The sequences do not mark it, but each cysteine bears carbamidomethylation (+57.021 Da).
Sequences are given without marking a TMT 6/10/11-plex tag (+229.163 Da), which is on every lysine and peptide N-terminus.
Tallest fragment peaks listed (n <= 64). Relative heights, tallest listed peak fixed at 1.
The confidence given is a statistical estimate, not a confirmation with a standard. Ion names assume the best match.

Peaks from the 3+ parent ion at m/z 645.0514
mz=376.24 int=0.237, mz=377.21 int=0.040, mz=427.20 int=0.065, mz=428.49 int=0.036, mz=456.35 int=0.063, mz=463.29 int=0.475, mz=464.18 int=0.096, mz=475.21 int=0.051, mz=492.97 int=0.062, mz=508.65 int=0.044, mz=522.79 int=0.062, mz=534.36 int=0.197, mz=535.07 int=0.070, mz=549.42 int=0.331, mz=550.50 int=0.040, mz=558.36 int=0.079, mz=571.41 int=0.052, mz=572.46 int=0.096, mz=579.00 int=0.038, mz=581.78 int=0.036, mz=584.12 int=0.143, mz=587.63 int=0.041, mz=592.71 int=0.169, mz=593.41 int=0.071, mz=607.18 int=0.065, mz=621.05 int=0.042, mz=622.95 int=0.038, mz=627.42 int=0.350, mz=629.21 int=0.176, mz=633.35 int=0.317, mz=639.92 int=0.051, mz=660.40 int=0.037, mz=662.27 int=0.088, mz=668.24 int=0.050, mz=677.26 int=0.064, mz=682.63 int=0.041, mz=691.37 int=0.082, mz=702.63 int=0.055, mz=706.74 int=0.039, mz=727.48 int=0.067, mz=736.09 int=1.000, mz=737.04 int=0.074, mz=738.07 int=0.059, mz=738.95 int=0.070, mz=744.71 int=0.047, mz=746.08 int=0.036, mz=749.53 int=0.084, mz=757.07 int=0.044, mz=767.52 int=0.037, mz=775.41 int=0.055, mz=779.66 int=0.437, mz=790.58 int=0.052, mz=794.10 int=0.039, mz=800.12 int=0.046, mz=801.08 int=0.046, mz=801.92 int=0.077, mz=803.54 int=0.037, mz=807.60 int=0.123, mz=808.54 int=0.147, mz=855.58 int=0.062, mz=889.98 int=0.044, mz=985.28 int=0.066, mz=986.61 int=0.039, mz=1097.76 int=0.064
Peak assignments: 376.24: y1; 377.21: y1 13C; 463.29: y2; 464.18: y2 13C; 534.36: y3; 549.42: b8(2+); 584.12: b9-H2O(2+); 592.71: b9(2+); 627.42: b10-H2O(2+); 662.27: y4; 691.37: b11-H2O(2+); 736.09: b12(2+); 749.53: y5; 779.66: b13(2+); 855.58: b6; 1097.76: b8
Possible sequences:
- LVSQVVELSSQASK	99%
Elemental formula: C79[13C]8H151N19[15N]2O27 | Theoretical neutral mass: 1932.1297 Da | Backbone bonds with an ion: 7 of 13 | Source protein: HAUS augmin-like complex subunit 8 (Haus8, Q99L00) | Precursor neutral mass: 1932.132 Da

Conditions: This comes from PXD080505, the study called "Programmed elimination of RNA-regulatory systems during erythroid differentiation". Species in the dataset: Homo sapiens and Mus musculus. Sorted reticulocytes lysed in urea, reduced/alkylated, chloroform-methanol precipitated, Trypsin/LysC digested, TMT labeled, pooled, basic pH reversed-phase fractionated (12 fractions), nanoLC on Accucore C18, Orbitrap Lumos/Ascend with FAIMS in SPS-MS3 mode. Sample details: material: sorted blood reticulocytes; method: TMT multiplexed, SPS-MS3 with FAIMS; fraction: BPRP fraction 03. The proteins underwent trypsin digestion. Ion dissociation was performed by CID. Fragment tolerance: 0.5 m/z.